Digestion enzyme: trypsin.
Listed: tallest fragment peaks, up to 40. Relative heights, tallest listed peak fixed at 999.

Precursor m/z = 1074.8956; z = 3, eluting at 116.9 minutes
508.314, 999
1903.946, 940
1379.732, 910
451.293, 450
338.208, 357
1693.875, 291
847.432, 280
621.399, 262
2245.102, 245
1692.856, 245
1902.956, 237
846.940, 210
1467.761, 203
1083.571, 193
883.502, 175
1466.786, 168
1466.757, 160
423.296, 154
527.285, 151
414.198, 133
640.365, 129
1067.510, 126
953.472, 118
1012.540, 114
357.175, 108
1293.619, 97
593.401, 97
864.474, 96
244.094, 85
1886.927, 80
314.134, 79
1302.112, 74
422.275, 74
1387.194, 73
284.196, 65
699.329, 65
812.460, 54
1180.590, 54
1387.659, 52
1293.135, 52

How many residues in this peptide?
29 amino acid residues.

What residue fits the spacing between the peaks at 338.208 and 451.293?
The spacing comes out at 113.085. That corresponds to leucine or isoleucine (L/I), residue mass 113.084.

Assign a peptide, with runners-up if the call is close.
[Gln->pyro-Glu]-QILLGIQDLLNDPNPESPAQAEAYNLFKK (very strong, 99%)

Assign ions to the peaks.
y(3) = 422.28, y(6) = 812.46, y(7) = 883.50, y(8) = 1012.54, y(9) = 1083.57, y(12) = 1379.73, y(13) = 1466.76, y(15) = 1692.86, y(15)^2 = 846.94, y(17) = 1903.95, b(3) = 338.21, b(4) = 451.29, b(5) = 508.31, b(6) = 621.40, b(8) = 864.47, y(17)-NH3 = 1886.93, y(23)-NH3^2 = 1293.14, a(4) = 423.30, a(6) = 593.40, internal QD = 244.09, internal LLG = 284.20, internal PES = 314.13, internal IQD = 357.18, internal GIQD = 414.20, y(13) 13C = 1467.76

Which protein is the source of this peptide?
SUMO-conjugating enzyme UBC9 (SMACR_05584, A0A8S8ZFI8), residues 110 to 138.

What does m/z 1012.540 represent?
Ion: y(8). m/z: 1012.540. Corresponds to the last 8 residues (EAYNLFKK), charge 1+.

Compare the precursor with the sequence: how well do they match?
The error is +1.3 ppm, given a calculated m/z of 1074.8942.